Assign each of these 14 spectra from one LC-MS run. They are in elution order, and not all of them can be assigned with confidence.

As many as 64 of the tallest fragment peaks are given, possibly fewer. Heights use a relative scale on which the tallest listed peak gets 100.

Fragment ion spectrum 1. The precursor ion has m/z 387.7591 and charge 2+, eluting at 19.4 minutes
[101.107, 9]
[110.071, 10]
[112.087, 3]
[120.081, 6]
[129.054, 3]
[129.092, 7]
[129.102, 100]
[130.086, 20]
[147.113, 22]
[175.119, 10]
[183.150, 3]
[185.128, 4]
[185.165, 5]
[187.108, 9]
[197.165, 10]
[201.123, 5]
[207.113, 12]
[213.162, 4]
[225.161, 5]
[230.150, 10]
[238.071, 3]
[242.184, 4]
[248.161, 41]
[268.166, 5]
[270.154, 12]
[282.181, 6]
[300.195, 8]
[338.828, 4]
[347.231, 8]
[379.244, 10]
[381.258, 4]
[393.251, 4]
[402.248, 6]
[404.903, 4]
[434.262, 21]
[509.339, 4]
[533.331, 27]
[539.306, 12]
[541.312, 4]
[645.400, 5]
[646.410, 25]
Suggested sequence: KLVSVTK
Match probability: 0.95
Runners-up: none in contention
Theoretical neutral mass: 773.5011 Da; Precursor mass error: +3.3 ppm; Residues whose order the peaks leave open: none
Ions assigned: 129.102 -> y1-H2O, 248.161 -> y2, 533.331 -> y5, 646.410 -> y6, 147.113 -> y1, 434.262 -> y4, 130.086 -> y1-NH3, 379.244 -> parent-NH3²⁺, 230.150 -> y2-H2O, 187.108 -> int VS, 101.107 -> a1, 347.231 -> y3, 300.195 -> int LVS, 282.181 -> int LVS-H2O, 225.161 -> b2-NH3, 185.165 -> int LV-CO, 201.123 -> int VT, 213.162 -> int LV, 242.184 -> b2

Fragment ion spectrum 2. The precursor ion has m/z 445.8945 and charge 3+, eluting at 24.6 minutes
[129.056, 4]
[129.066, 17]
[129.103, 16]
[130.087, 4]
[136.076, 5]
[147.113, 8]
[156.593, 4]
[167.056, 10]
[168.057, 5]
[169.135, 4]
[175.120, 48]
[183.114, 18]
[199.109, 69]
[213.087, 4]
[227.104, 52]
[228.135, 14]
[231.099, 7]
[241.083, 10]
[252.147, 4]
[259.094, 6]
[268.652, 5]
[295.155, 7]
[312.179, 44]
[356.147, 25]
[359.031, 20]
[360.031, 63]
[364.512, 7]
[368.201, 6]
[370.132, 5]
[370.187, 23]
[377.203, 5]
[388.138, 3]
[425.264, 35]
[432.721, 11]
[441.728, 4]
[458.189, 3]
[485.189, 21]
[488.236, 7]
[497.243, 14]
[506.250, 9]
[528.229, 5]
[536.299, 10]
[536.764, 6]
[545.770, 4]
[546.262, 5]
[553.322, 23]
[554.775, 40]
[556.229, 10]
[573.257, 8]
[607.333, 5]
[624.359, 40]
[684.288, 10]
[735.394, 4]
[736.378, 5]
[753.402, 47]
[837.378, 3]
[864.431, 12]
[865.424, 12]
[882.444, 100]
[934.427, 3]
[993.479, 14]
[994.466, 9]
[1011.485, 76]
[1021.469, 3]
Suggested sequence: GAVPEEEAQIHR
Match probability: 0.99
Runners-up: none in contention
Theoretical neutral mass: 1334.6579 Da; Precursor mass error: +2.8 ppm; Residues whose order the peaks leave open: G1-A2
Ions assigned: 882.444 -> y7, 1011.485 -> y8, 199.109 -> int PE-CO, 227.104 -> int PE, 175.120 -> y1, 753.402 -> y6, 312.179 -> y2, 554.775 -> y9²⁺, 624.359 -> y5, 425.264 -> y3, 356.147 -> int PEE, 553.322 -> y4, 370.187 -> y9³⁺, 485.189 -> int PEEE, 129.066 -> b2, 497.243 -> y8-H2O²⁺, 228.135 -> b3, 993.479 -> y8-H2O, 864.431 -> y7-H2O, 865.424 -> y7-NH3, 432.721 -> y7-H2O²⁺, 556.229 -> int PEEEA, 684.288 -> int PEEEAQ, 536.299 -> y4-NH3, 241.083 -> int EE-H2O, 506.250 -> y8²⁺, 994.466 -> y8-NH3, 295.155 -> y2-NH3, 231.099 -> int EE-CO, 259.094 -> int EE, 368.201 -> y6-H2O²⁺, 607.333 -> y5-NH3, 268.652 -> y4-NH3²⁺, 736.378 -> y6-NH3, 546.262 -> y9-NH3²⁺, 377.203 -> y6²⁺, 545.770 -> y9-H2O²⁺, 735.394 -> y6-H2O, 441.728 -> y7²⁺, 156.593 -> y2²⁺, 458.189 -> int EEAQ, 388.138 -> int EEE

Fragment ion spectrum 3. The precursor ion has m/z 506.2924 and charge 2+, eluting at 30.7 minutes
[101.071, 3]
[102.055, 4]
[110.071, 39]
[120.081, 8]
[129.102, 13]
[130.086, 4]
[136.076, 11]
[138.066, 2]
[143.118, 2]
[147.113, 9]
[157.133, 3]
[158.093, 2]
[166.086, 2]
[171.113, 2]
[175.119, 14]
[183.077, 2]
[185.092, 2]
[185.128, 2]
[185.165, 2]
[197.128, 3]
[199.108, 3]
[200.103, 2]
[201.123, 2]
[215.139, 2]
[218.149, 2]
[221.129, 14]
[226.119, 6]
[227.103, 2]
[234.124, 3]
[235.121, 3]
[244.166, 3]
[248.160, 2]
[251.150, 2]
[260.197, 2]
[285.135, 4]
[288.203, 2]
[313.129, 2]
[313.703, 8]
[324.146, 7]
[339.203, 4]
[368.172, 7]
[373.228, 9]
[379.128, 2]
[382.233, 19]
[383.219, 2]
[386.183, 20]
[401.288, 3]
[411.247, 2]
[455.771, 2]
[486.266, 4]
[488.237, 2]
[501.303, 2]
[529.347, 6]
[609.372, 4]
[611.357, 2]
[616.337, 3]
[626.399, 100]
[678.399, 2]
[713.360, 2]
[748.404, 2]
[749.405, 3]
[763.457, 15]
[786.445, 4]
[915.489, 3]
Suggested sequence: TFHPQILR
Match probability: 0.99
Runners-up: none in contention
Theoretical neutral mass: 1010.5661 Da; Precursor mass error: +4.0 ppm; Residues whose order the peaks leave open: none
Ions assigned: 626.399 -> y5, 110.071 -> Imm-H, 386.183 -> b3, 382.233 -> y6²⁺, 763.457 -> y6, 221.129 -> a2, 175.119 -> y1, 120.081 -> Imm-F, 313.703 -> y5²⁺, 368.172 -> b3-H2O, 226.119 -> int PQ, 529.347 -> y4, 339.203 -> int PQI, 285.135 -> int FH, 609.372 -> y5-NH3, 101.071 -> Imm-Q, 235.121 -> int HP, 401.288 -> y3, 158.093 -> y1-NH3, 288.203 -> y2, 455.771 -> y7²⁺

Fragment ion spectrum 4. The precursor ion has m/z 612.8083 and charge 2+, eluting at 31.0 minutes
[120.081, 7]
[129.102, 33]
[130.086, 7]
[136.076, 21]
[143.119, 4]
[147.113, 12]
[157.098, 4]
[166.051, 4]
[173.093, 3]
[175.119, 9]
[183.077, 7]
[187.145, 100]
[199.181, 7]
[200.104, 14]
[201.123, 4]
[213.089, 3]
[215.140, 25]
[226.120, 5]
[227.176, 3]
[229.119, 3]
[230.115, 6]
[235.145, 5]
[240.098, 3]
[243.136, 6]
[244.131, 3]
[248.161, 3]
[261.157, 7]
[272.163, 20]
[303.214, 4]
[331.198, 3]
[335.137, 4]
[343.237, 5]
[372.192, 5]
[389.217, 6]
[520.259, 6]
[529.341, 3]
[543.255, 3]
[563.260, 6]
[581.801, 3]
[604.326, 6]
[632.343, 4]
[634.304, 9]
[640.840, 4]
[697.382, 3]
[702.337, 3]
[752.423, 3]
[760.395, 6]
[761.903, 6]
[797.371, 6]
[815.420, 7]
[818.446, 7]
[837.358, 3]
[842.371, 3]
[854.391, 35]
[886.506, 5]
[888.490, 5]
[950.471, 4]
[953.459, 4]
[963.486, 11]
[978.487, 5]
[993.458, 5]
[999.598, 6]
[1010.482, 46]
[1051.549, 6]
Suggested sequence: TIGVGYNMQNK
Match probability: 0.99
Runners-up: none in contention
Theoretical neutral mass: 1223.5969 Da; Precursor mass error: +4.2 ppm; Residues whose order the peaks leave open: T1-I2
Ions assigned: 187.145 -> a2, 1010.482 -> y9, 854.391 -> y7, 129.102 -> y1-H2O, 215.140 -> b2, 136.076 -> Imm-Y, 272.163 -> b3, 147.113 -> y1, 634.304 -> y5, 130.086 -> y1-NH3, 261.157 -> y2, 520.259 -> y4, 389.217 -> y3, 797.371 -> y6, 372.192 -> y3-NH3, 993.458 -> y9-NH3, 157.098 -> int GV, 335.137 -> int GYN, 953.459 -> y8, 837.358 -> y7-NH3, 244.131 -> y2-NH3

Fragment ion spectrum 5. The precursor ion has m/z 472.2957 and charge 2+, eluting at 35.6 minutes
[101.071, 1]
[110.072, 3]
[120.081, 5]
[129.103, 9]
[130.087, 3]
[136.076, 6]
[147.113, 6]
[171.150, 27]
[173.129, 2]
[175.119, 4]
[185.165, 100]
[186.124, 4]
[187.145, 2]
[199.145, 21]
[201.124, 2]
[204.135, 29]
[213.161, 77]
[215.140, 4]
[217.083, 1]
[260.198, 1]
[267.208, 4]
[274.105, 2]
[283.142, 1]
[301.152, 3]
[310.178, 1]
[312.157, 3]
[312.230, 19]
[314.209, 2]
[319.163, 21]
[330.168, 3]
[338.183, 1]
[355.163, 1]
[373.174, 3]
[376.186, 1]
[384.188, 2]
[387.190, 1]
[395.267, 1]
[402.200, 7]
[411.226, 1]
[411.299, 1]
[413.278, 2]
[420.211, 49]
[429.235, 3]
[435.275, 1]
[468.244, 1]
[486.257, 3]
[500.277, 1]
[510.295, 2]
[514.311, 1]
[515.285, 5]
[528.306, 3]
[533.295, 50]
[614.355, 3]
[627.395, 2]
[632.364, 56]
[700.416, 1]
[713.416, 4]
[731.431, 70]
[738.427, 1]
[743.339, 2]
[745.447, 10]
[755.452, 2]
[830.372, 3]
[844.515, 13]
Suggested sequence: VVIVLTDGK
Match probability: 0.70
Runners-up: VVILVTDGK (confidence 0.05)
Ions assigned, taking the likeliest candidate: 185.165 -> int VI-CO, 213.161 -> int VI, 632.364 -> y6, 533.295 -> y5, 420.211 -> y4, 204.135 -> y2, 171.150 -> a2, 319.163 -> y3, 199.145 -> b2, 312.230 -> b3, 844.515 -> y8, 745.447 -> y7, 129.103 -> y1-H2O, 402.200 -> y4-H2O, 147.113 -> y1, 515.285 -> y5-H2O, 186.124 -> y2-H2O, 215.140 -> int LT, 614.355 -> y6-H2O, 330.168 -> int LTD, 312.157 -> int LTD-H2O, 429.235 -> int VLTD, 130.087 -> y1-NH3, 301.152 -> y3-H2O, 274.105 -> int TDG, 314.209 -> int VLT, 187.145 -> int LT-CO, 217.083 -> int TD, 387.190 -> int LTDG, 411.299 -> b4

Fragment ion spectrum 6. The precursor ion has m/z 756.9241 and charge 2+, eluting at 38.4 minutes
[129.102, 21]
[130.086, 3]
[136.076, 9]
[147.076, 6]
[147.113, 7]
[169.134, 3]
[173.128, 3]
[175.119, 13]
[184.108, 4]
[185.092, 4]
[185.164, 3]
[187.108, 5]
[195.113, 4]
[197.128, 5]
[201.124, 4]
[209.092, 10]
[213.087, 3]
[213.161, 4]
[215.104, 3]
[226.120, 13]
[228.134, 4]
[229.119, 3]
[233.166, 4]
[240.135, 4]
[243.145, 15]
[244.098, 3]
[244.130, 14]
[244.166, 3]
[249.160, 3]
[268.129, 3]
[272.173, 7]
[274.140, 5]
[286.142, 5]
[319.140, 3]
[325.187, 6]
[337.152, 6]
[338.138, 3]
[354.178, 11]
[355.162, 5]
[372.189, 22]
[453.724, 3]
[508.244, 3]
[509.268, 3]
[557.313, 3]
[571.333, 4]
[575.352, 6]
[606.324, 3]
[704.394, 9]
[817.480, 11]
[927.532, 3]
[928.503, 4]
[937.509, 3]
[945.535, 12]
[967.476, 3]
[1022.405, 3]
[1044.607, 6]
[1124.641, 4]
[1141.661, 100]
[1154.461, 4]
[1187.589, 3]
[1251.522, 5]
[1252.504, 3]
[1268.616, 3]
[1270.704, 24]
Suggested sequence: NKEPVQLESLSIR
Match probability: 0.99
Runners-up: none in contention
Theoretical neutral mass: 1511.8308 Da; Precursor mass error: +1.9 ppm; Residues whose order the peaks leave open: N1-K2, S9-I12
Ions assigned: 1141.661 -> y10, 1270.704 -> y11, 372.189 -> b3, 243.145 -> b2, 175.119 -> y1, 226.120 -> b2-NH3, 945.535 -> y8, 354.178 -> b3-H2O, 817.480 -> y7, 704.394 -> y6, 575.352 -> y5, 1044.607 -> y9, 325.187 -> int PVQ, 355.162 -> b3-NH3, 197.128 -> int PV, 571.333 -> y10²⁺, 228.134 -> int VQ, 201.124 -> int SL, 1124.641 -> y10-NH3, 928.503 -> y8-NH3, 169.134 -> int PV-CO, 173.128 -> int SL-CO, 927.532 -> y8-H2O

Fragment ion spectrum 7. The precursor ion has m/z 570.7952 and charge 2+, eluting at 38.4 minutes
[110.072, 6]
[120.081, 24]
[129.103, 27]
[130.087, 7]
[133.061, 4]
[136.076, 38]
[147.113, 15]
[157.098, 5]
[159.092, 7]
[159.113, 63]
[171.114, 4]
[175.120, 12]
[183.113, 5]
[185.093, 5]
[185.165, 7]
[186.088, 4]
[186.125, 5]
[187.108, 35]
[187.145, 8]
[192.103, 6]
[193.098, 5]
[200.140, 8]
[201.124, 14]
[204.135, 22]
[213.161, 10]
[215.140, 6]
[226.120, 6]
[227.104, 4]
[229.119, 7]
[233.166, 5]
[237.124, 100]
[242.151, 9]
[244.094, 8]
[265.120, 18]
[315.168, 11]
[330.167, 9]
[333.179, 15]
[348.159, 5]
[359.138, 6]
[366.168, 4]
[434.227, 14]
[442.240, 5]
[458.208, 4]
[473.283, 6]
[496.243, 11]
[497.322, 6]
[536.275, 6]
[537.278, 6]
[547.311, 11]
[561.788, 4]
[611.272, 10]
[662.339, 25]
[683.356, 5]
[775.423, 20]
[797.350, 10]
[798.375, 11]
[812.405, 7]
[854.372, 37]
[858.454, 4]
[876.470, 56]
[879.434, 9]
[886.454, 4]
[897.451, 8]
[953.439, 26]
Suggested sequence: TYTLDLTEGK
Match probability: 0.99
Runners-up: none in contention
Theoretical neutral mass: 1139.5710 Da; Precursor mass error: +4.2 ppm; Residues whose order the peaks leave open: T1-Y2
Ions assigned: 237.124 -> a2, 876.470 -> y8, 136.076 -> Imm-Y, 187.108 -> y2-NH3, 129.103 -> y1-H2O, 662.339 -> y6, 204.135 -> y2, 775.423 -> y7, 265.120 -> b2, 147.113 -> y1, 333.179 -> y3, 434.227 -> y4, 201.124 -> int LD-CO, 547.311 -> y5, 315.168 -> y3-H2O, 330.167 -> int TLD, 187.145 -> int TL-CO, 130.087 -> y1-NH3, 229.119 -> int LD, 215.140 -> int TL, 186.125 -> y2-H2O, 348.159 -> b3-H2O, 561.788 -> parent-H2O²⁺, 858.454 -> y8-H2O, 366.168 -> b3

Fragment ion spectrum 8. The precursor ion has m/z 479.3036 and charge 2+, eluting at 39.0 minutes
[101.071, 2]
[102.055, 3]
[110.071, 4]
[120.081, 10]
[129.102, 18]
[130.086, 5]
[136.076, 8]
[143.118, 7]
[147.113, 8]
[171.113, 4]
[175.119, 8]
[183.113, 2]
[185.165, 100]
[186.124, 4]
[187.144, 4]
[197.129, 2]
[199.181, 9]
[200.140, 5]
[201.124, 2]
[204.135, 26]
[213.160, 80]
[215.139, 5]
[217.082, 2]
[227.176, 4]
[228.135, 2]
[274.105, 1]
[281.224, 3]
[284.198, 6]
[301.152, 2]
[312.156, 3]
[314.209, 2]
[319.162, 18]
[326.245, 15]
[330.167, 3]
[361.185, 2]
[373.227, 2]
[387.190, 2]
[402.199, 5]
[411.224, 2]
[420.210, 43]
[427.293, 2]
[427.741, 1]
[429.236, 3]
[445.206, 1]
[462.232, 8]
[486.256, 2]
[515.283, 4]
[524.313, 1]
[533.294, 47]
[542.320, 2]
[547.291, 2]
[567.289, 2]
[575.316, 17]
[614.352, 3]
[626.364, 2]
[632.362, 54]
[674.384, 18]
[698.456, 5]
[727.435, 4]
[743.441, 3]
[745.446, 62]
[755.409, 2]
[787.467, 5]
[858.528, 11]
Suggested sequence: VLIVLTDGK
Match probability: 0.35
Runners-up: VLLVLTDGK (confidence 0.30); VLLVITDGK (confidence 0.30)
Ions assigned, taking the likeliest candidate: 185.165 -> a2, 213.160 -> b2, 745.446 -> y7, 632.362 -> y6, 533.294 -> y5, 420.210 -> y4, 204.135 -> y2, 319.162 -> y3, 129.102 -> y1-H2O, 326.245 -> b3, 858.528 -> y8, 199.181 -> int LI-CO, 147.113 -> y1, 402.199 -> y4-H2O, 215.139 -> int LT, 130.086 -> y1-NH3, 227.176 -> int LI, 187.144 -> int LT-CO, 515.283 -> y5-H2O, 186.124 -> y2-H2O, 727.435 -> y7-H2O, 614.352 -> y6-H2O, 429.236 -> int VLTD, 330.167 -> int LTD, 312.156 -> int LTD-H2O, 373.227 -> y7²⁺, 301.152 -> y3-H2O, 387.190 -> int LTDG, 427.293 -> int IVLT, 197.129 -> int LT-H2O, 314.209 -> int VLT, 217.082 -> int TD, 274.105 -> int TDG

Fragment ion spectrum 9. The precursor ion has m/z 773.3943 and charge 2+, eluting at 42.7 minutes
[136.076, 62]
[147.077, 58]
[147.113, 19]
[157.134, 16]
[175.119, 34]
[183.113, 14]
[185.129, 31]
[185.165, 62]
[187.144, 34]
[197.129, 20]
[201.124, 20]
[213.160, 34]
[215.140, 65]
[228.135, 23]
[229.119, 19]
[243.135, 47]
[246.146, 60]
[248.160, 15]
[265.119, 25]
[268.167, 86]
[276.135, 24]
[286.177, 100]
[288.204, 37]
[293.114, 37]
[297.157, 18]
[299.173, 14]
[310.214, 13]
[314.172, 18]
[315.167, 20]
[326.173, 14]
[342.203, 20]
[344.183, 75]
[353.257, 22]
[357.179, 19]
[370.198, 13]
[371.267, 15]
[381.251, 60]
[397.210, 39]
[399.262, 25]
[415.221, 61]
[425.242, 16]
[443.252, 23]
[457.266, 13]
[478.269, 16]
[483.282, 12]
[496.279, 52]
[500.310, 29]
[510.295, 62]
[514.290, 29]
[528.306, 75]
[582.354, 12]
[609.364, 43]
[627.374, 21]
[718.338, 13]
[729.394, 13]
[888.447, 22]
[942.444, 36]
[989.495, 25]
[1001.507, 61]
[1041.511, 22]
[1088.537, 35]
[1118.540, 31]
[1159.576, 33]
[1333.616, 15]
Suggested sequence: INSIETGLAEDDLR
Match probability: 0.90
Runners-up: none in contention
Theoretical neutral mass: 1544.7682 Da; Precursor mass error: +3.8 ppm; Residues whose order the peaks leave open: I1-N2, G7-L8, A9-D12
Ions assigned: 288.204 -> y2, 175.119 -> y1, 1118.540 -> y10, 989.495 -> y9, 228.135 -> b2, 888.447 -> y8, 315.167 -> b3, 297.157 -> b3-H2O, 718.338 -> y6

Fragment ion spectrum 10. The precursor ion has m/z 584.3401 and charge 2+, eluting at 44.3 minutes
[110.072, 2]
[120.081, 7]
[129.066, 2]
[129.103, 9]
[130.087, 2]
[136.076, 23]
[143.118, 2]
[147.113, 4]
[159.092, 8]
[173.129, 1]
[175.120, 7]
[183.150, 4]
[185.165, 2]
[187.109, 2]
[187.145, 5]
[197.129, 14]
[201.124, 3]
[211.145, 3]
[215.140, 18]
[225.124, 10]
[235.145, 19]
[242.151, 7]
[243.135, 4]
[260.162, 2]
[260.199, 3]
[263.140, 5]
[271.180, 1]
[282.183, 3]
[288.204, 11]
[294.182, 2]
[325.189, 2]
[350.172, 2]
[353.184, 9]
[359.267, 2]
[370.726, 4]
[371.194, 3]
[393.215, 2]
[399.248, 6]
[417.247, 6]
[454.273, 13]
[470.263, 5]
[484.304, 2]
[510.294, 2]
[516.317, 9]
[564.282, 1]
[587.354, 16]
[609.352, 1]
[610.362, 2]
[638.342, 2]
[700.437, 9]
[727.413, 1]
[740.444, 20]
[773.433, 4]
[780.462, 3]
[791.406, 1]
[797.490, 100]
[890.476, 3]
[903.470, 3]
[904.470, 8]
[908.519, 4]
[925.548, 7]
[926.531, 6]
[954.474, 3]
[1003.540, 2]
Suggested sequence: no reliable match

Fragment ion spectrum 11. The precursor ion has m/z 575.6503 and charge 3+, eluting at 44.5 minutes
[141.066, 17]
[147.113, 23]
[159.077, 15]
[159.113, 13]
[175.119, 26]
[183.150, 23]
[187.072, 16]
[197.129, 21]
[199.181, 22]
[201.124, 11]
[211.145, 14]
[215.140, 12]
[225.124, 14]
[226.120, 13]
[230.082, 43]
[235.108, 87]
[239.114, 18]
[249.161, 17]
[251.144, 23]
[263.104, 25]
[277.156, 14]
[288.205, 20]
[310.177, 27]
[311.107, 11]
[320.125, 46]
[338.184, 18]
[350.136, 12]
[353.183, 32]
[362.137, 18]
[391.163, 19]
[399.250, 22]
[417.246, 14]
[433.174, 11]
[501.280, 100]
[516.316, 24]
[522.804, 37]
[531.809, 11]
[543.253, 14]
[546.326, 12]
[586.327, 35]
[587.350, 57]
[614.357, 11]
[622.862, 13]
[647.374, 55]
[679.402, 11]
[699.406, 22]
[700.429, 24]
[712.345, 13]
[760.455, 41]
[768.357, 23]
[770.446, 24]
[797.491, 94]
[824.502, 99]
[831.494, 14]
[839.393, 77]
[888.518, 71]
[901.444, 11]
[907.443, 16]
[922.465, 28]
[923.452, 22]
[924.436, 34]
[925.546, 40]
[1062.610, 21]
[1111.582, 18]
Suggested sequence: ADYITVHTPLIPQTR
Match probability: 0.99
Runners-up: none in contention
Theoretical neutral mass: 1723.9257 Da; Precursor mass error: +1.9 ppm; Residues whose order the peaks leave open: A1-D2, I4-V6, P9-L10, P12-T14
Ions assigned: 501.280 -> y4, 824.502 -> y7, 925.546 -> y8, 522.804 -> y9-H2O²⁺, 175.119 -> y1, 251.144 -> y4²⁺, 1062.610 -> y9, 1111.582 -> b10, 338.184 -> int TVH, 187.072 -> b2, 159.077 -> a2, 622.862 -> y11-H2O²⁺, 350.136 -> b3, 901.444 -> b8, 679.402 -> y12-H2O²⁺, 531.809 -> y9²⁺

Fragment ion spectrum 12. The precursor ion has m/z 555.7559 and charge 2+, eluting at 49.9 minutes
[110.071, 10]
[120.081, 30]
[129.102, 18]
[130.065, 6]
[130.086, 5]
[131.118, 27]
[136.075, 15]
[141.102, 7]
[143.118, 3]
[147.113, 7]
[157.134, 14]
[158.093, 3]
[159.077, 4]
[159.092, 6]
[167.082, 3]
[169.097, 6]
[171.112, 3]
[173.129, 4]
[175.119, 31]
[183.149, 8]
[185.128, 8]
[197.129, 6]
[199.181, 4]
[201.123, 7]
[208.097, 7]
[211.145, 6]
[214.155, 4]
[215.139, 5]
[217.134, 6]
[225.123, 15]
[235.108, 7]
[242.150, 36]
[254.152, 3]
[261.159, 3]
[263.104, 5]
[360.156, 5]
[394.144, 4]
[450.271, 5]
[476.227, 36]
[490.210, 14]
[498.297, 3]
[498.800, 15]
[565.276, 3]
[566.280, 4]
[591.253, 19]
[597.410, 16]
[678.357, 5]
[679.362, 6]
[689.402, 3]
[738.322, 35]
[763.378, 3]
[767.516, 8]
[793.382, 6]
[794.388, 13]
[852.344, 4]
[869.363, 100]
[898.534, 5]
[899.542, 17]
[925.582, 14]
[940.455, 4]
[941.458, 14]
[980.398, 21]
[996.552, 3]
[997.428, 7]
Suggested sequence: LQMFDWDR
Match probability: 0.99
Runners-up: none in contention
Theoretical neutral mass: 1109.4964 Da; Precursor mass error: +0.7 ppm; Residues whose order the peaks leave open: W6-D7
Ions assigned: 869.363 -> y6, 242.150 -> b2, 476.227 -> y3, 738.322 -> y5, 175.119 -> y1, 120.081 -> Imm-F, 980.398 -> y7-NH3, 591.253 -> y4, 225.123 -> b2-NH3, 490.210 -> y7-H2O²⁺, 997.428 -> y7, 235.108 -> int FD-CO, 159.092 -> Imm-W, 263.104 -> int FD, 214.155 -> a2, 394.144 -> int MFD, 158.093 -> y1-NH3
Likely also present: APFDLFENR [z=2] - 169.097 -> b2, 565.276 -> y4, 678.357 -> y5, 793.382 -> y6, 940.455 -> y7

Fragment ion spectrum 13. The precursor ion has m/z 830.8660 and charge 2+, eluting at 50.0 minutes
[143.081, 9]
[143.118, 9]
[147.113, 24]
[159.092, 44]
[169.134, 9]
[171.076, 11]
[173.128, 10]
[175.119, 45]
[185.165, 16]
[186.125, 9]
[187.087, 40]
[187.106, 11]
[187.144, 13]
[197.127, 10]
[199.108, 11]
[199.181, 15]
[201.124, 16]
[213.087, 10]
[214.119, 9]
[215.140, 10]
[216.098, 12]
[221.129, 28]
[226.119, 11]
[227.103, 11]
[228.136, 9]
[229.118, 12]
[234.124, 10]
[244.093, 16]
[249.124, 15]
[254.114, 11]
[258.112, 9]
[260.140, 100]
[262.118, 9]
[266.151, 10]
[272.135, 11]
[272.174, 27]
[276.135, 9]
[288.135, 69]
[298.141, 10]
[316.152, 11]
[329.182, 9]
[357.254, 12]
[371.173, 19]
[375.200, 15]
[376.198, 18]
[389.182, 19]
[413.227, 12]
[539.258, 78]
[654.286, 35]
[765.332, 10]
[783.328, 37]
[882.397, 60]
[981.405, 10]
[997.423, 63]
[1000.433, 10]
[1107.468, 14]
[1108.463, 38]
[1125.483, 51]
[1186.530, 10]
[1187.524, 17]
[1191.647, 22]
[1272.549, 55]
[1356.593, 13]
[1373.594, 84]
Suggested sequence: TWTFQDVEDYSNR
Match probability: 0.99
Runners-up: none in contention
Theoretical neutral mass: 1659.7165 Da; Precursor mass error: +0.6 ppm; Residues whose order the peaks leave open: T1-W2, S11-N12
Ions assigned: 260.140 -> a2, 1373.594 -> y11, 539.258 -> y4, 288.135 -> b2, 997.423 -> y8, 882.397 -> y7, 1272.549 -> y10, 1125.483 -> y9, 175.119 -> y1, 159.092 -> Imm-W, 1108.463 -> y9-NH3, 783.328 -> y6, 654.286 -> y5, 221.129 -> int TF-CO, 389.182 -> b3, 371.173 -> b3-H2O, 376.198 -> y3, 201.124 -> int VE-CO, 244.093 -> int QD, 249.124 -> int TF, 1107.468 -> y9-H2O, 229.118 -> int VE, 216.098 -> int QD-CO, 272.135 -> y2-NH3, 276.135 -> int FQ

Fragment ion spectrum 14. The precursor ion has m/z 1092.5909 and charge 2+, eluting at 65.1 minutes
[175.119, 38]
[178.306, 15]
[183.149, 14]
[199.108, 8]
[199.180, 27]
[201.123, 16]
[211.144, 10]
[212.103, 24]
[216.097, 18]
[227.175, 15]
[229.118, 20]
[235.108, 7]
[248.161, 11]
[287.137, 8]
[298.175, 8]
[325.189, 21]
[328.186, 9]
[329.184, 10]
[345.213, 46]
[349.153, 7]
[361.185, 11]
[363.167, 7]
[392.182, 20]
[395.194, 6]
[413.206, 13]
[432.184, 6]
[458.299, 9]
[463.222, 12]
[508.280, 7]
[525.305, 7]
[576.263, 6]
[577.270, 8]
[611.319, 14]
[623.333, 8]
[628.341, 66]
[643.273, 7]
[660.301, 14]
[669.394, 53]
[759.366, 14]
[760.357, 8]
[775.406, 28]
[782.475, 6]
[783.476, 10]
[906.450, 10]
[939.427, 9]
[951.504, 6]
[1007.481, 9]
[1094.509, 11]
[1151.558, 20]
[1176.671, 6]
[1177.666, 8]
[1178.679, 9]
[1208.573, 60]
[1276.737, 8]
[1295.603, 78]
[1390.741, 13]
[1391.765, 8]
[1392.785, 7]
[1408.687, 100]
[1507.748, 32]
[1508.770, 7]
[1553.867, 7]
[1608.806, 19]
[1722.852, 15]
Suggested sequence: unidentified
Seems to contain ions of: DLYANTVLSGGSTMFPGIADR [z=2] - 175.119 -> y1, 229.118 -> b2, 361.185 -> y3, 392.182 -> b3, 463.222 -> b4, 628.341 -> y6, 775.406 -> y7, 906.450 -> y8, 1151.558 -> y11, 1208.573 -> y12, 1295.603 -> y13, 1408.687 -> y14, 1507.748 -> y15, 1608.806 -> y16, 1722.852 -> y17

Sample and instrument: The sample: organism: Pseudodiploria clivosa; material: coral nubbin (tissue with skeleton). Digestion: trypsin. Data acquired on Orbitrap Fusion Lumos.